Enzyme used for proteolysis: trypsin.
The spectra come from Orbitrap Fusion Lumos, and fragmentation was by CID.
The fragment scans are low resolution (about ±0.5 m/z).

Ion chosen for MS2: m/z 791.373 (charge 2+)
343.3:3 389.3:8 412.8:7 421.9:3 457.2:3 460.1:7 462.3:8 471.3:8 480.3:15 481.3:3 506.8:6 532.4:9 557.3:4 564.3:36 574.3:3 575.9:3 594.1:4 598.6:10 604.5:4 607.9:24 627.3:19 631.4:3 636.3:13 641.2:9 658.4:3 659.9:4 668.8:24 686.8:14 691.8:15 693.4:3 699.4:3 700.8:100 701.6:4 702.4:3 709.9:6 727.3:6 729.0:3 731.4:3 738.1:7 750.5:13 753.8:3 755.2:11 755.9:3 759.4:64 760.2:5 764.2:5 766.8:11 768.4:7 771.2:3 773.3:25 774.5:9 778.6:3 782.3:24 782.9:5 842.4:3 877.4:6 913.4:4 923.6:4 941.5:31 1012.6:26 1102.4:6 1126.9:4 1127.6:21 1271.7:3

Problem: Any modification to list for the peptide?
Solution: Yes, modified as follows: a TMT 6/10/11-plex tag on the N-terminus and oxidation on M4.

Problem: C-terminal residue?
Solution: Tyrosine, i.e. Y.

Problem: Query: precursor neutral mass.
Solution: 1580.731 Da [(m/z − 1.00728) × 2].

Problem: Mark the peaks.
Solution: 641.2 is y6, 1102.4 is y10, 343.3 is b1, 480.3 is b2, 842.4 is b5, 941.5 is b6, 471.3 is b6++, 1012.6 is b7, 1127.6 is b8, 564.3 is b8++, 607.9 is b9++, 1271.7 is b10, 636.3 is b10++, 700.8 is b11++, 462.3 is b2-H2O, 923.6 is b6-H2O, 782.3 is p-H2O++, 481.3 is b2 iso1

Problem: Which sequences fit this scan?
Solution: [TMT6plex]-LHQM[Oxidation]SVADSGEY [99%]

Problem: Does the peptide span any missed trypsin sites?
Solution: Missed sites: 0.

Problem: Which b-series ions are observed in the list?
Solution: b1, b2, b5, b6, b7, b8, b9, b10 and b11.

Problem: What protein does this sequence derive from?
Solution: Heparan sulfate proteoglycan 2 (Hspg2, F1LTJ5), residues 2699 to 2710.